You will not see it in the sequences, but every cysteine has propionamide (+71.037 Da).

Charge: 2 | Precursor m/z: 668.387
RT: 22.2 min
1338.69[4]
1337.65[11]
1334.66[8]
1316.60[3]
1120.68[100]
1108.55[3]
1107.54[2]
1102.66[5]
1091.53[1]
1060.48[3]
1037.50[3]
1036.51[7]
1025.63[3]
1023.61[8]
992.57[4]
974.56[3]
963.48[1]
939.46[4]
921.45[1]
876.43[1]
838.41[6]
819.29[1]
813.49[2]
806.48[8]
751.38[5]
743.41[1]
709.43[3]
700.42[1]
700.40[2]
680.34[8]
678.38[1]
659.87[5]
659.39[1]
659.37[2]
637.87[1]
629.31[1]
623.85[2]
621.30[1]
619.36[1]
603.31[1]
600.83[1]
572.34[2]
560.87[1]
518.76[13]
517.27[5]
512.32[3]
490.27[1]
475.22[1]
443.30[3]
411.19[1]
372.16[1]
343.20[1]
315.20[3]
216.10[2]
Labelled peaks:
216.10	b2
315.20	y3
443.30	y4
512.32	y9^2
572.34	y5
659.39	precursor-H2O^2
659.87	precursor-NH3^2
700.40	y6
709.43	int(PLIQEK)
813.49	y7
1023.61	y9
1102.66	y10-H2O
1120.68	y10
Suggested sequence: TNPPLIQEKPAK 99%
Elemental formula: C60H102N16O18
Calculated mass: 1334.7558 Da
Share of listed intensity explained: 52%
Cleavages seen: 7 of 11
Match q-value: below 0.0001
Residues the ladder does not order: T1-N2, P4-L5, P10-K12
Probably co-isolated: ETAPTSAYSSPAR, 2+, precursor 669.33. Ions: y5 517.27, y6 680.34, y7 751.38, y8 838.41, y9 939.46, y10 1036.51, y11 1107.54

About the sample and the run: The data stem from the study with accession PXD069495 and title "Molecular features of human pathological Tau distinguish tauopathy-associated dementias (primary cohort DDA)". Biological source: Homo sapiens. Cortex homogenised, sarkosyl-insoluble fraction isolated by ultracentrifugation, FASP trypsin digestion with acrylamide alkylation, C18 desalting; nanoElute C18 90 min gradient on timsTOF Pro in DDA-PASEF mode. Sample conditions: material: cerebral cortex; clinical group: chronic traumatic encephalopathy; extract: sarkosyl-insoluble fraction. enzyme=trypsin. Measured on timsTOF Pro.